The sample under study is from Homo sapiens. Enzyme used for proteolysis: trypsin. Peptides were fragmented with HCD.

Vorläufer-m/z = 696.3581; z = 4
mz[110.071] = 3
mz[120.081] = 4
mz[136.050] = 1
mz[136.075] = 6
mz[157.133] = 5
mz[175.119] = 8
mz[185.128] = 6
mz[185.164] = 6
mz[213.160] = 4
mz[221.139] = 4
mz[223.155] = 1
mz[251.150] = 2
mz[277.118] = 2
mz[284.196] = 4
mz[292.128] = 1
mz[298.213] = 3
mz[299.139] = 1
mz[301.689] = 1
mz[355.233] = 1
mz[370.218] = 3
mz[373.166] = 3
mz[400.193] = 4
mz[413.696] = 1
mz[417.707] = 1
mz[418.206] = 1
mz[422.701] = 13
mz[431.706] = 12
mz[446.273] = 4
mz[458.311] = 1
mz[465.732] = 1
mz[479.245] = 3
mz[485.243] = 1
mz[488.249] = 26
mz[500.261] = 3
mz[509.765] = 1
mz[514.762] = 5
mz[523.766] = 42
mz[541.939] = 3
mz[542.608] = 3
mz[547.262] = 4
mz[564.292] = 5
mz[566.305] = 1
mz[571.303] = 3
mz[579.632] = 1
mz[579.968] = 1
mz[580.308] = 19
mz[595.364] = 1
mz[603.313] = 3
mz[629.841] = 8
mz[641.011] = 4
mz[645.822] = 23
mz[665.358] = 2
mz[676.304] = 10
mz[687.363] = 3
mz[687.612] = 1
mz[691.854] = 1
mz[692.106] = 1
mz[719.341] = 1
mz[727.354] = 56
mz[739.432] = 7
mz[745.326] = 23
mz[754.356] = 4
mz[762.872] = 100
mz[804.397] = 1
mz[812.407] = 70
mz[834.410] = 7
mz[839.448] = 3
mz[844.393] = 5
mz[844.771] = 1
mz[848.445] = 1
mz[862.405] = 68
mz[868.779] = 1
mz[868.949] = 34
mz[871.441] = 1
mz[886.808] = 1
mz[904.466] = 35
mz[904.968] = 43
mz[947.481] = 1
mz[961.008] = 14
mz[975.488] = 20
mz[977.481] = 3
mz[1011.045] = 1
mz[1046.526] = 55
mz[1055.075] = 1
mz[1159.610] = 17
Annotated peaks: 110.07 is Imm-H, 120.08 is Imm-F, 136.08 is Imm-Y, 157.13 is LA-CO internal, 175.12 is y1+, 185.13 is LA internal, 185.16 is VL-CO internal, 213.16 is VL internal, 277.12 is EF internal, 284.20 is VLA internal, 292.13 is YQ internal, 298.21 is LAL internal, 301.69 is y5++, 355.23 is ALVA internal, 370.22 is y6++, 373.17 is b6-H2O++, 400.19 is b3+, 422.70 is b7-H2O++, 431.71 is b7++, 446.27 is y4+, 479.25 is b8-H2O++, 485.24 is y11+++, 488.25 is b8++, 500.26 is y8++, 514.76 is b9-H2O++, 523.77 is b9++, 541.94 is y13+++, 547.26 is b4+, 564.29 is y9++, 571.30 is b10-H2O++, 579.63 is y14+++, 579.97 is y14+++ iso1, 580.31 is b10++, 603.31 is y15+++, 629.84 is b11++, 641.01 is y16+++, 645.82 is y10++, 665.36 is b12++, 676.30 is b5+, 691.85 is parent-H2O++++, 692.11 is parent-NH3++++, 727.35 is y11++, 739.43 is y6+, 745.33 is b6-H2O+, 754.36 is y12-NH3++, 762.87 is y12++, 812.41 is y13++, 834.41 is a7+, 844.39 is b7-H2O+, 862.41 is b7+, 868.95 is y14++, 904.47 is y15++, 904.97 is y15++ iso1, 961.01 is y16++, 975.49 is b8+, 1046.53 is b9+, 1159.61 is b10+
Match: RNEFESVLALVAYYQMEHRASLR (prob. 99%)
Modifications: none
Chemical formula: C123H192N36O36S
Theoretical neutral mass: 2781.4021 Da
Taxon: Homo sapiens
Measured neutral mass: 2781.403 Da
Residues whose order the peaks leave open: R1-E3, S6-V7, M16-E17, A20-L22